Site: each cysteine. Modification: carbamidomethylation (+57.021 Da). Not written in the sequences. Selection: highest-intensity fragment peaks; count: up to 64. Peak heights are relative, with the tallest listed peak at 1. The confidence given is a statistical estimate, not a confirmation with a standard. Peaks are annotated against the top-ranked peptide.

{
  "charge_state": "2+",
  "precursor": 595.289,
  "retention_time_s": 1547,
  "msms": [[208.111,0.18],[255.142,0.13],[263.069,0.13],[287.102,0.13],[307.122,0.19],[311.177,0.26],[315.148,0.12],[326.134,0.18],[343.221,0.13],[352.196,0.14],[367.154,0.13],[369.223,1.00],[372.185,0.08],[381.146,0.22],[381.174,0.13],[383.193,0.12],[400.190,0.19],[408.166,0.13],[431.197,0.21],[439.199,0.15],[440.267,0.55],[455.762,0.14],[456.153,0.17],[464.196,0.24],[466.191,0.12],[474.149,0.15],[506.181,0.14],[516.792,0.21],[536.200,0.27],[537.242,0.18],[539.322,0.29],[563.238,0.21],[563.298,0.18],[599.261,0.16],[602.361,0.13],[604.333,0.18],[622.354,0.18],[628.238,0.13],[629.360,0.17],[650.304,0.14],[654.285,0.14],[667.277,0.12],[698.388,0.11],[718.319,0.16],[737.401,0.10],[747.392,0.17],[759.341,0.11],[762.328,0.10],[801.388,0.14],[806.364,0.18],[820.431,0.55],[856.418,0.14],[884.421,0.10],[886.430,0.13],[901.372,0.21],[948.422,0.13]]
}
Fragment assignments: y3 (369.223), y5 (539.322), y7 (801.388), y8 (948.422), y2-NH3 (255.142), y3-NH3 (352.196), y8-CH4SO (884.421), b8-NH3 (901.372)
Match: LQM[Oxidation]DM[Oxidation]VAPPR (prob. 0.99)
Formula: C49H84N14O16S2 | Theoretical neutral mass: 1188.5631 Da | Intensity explained: 20% | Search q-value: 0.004 | Order not fixed by the main ion series: L1-Q2, D4-M5, V6-A7, P8-R10

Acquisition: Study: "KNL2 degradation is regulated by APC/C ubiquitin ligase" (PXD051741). Sample source (organism): Arabidopsis thaliana. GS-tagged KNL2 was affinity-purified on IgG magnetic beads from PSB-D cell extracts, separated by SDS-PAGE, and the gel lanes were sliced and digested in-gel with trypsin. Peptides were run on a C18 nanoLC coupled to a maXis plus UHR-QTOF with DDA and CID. Experimental condition: extract: IgG bead affinity purification, in-gel tryptic digest. Peptides were produced with trypsin as the protease. The spectra were recorded on maXis.